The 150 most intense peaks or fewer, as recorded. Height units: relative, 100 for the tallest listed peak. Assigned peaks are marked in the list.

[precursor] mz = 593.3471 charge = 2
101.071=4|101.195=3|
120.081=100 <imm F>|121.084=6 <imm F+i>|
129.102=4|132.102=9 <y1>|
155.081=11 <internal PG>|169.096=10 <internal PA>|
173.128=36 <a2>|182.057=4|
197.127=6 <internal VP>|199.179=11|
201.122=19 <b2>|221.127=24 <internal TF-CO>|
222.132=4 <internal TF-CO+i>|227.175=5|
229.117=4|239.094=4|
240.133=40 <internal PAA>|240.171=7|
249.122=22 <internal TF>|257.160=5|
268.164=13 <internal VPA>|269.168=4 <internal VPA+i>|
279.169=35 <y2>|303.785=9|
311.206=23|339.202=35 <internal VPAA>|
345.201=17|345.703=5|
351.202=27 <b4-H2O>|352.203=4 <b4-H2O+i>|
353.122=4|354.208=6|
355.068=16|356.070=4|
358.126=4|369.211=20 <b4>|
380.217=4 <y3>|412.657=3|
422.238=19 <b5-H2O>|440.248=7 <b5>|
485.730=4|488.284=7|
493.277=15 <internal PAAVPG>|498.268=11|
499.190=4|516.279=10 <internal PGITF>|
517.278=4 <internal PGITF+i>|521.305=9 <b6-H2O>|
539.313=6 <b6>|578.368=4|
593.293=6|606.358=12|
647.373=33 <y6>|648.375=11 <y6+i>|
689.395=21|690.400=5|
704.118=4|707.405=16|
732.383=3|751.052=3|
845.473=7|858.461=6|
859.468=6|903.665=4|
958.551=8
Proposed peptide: TVPAAVPGITFL [0.99]
Formula: C57H92N12O15 | Protein: Fructose-bisphosphate aldolase (LOC116288771, A0A6P8H7K2) | Location: 257-268 | Specificity: one end was not made by the enzyme

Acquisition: In terms of species, the sample is from Actinia fragacea. Recorded for this sample: extract: SDT buffer protein extract, trypsin digest. Protease for the digest: trypsin. Run on Q Exactive HF, fragmented with HCD.